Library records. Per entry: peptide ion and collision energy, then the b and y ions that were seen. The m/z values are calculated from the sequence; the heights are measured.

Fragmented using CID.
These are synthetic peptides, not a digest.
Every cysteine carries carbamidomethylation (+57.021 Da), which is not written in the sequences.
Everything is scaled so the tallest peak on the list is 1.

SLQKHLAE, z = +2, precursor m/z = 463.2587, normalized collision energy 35
1. 148.060 Th / 0.14 y1
2. 201.123 Th / 0.28 b2
3. 219.098 Th / 0.24 y2
4. 235.124 Th / 0.02 y4^2
5. 329.182 Th / 0.06 b3
6. 332.182 Th / 0.09 y3
7. 354.214 Th / 0.56 b6^2
8. 363.201 Th / 0.37 y6^2
9. 389.732 Th / 1.00 b7^2
10. 419.743 Th / 0.12 y7^2
11. 457.277 Th / 0.03 b4
12. 469.241 Th / 0.09 y4
13. 594.336 Th / 0.05 b5
14. 597.336 Th / 0.32 y5
15. 707.420 Th / 0.53 b6
16. 725.394 Th / 0.50 y6
17. 778.457 Th / 0.17 b7

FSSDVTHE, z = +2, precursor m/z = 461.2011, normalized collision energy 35
1. 148.060 Th / 0.01 y1
2. 235.108 Th / 0.38 b2
3. 285.119 Th / 0.06 y2
4. 344.151 Th / 0.02 y6^2
5. 386.167 Th / 0.20 y3
6. 387.667 Th / 0.06 y7^2
7. 437.167 Th / 0.08 b4
8. 485.235 Th / 0.10 y4
9. 536.235 Th / 0.07 b5
10. 600.262 Th / 0.11 y5
11. 637.283 Th / 0.01 b6
12. 687.294 Th / 1.00 y6
13. 774.326 Th / 0.22 y7

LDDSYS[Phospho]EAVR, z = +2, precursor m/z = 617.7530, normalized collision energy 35
1. 175.119 Th / 0.05 y1
2. 229.118 Th / 0.17 b2
3. 274.187 Th / 0.36 y2
4. 321.136 Th / 0.02 y5^2
5. 344.145 Th / 0.18 b3
6. 345.224 Th / 0.26 y3
7. 402.668 Th / 0.04 y6^2
8. 431.177 Th / 0.04 b4
9. 446.184 Th / 0.06 y7^2
10. 474.267 Th / 0.28 y4
11. 503.698 Th / 0.15 y8^2
12. 561.211 Th / 1.00 y9^2
13. 594.241 Th / 0.06 b5
14. 641.265 Th / 0.02 y5
15. 761.239 Th / 0.03 b6
16. 804.329 Th / 0.33 y6
17. 890.282 Th / 0.05 b7
18. 891.361 Th / 0.10 y7
19. 961.319 Th / 0.03 b8
20. 1006.388 Th / 0.20 y8
21. 1060.387 Th / 0.05 b9
22. 1121.415 Th / 0.06 y9

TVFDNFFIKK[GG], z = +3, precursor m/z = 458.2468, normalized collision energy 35
1. 201.123 Th / 0.18 b2
2. 261.156 Th / 0.02 y1
3. 325.205 Th / 0.02 y4^2
4. 348.192 Th / 0.01 b3
5. 389.251 Th / 0.03 y2
6. 502.335 Th / 0.05 y3
7. 513.274 Th / 0.03 y7^2
8. 577.262 Th / 0.02 b5
9. 586.809 Th / 1.00 y8^2
10. 636.343 Th / 0.01 y9^2
11. 649.403 Th / 0.05 y4
12. 724.330 Th / 0.02 b6